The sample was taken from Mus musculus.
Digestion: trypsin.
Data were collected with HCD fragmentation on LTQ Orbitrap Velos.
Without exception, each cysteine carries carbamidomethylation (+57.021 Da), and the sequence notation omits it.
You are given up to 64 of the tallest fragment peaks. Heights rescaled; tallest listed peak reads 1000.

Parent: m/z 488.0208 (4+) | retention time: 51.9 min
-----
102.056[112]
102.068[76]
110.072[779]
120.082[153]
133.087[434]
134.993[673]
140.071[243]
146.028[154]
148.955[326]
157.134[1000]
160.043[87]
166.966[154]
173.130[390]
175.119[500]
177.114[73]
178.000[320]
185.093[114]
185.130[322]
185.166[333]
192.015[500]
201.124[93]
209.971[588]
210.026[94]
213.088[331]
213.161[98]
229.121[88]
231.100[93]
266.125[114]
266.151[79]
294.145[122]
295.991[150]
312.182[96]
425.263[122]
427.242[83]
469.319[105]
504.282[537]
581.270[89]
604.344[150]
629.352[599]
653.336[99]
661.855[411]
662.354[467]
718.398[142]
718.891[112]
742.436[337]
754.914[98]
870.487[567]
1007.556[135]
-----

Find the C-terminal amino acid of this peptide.
It is arginine (R).

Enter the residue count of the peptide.
17 residues in total.

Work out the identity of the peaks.
175.119 y(1) +R; 312.182 y(2) +H; 425.263 y(3) +I; 629.352 y(5) +GF; 742.436 y(6) +L; 870.487 y(7) +Q; 1007.556 y(8) +H; 504.282 y(8)^2; 604.344 y(10)^2 +SI; 661.855 y(11)^2 +D; 718.398 y(12)^2 +I; 231.100 b(2) +ET; 427.242 y(7)-NH3^2; 653.336 y(11)-NH3^2; 213.088 b(2)-H2O; 102.056 a(1); 157.134 LA-CO internal; 173.130 TV-CO internal; 185.130 LA internal; 185.166 VL-CO internal; 201.124 TV internal; 213.161 VL internal; 229.121 ID internal; 266.125 HQ internal; 110.072 H immonium; 120.082 F immonium; 662.354 y(11)^2+i

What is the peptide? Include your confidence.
{"ETVLAIDSIHQLGFIHR": "confident"}

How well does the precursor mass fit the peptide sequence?
Theoretical m/z 488.0205; mass error +0.5 ppm.

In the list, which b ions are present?
b2.

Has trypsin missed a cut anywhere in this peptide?
Missed cleavages: none.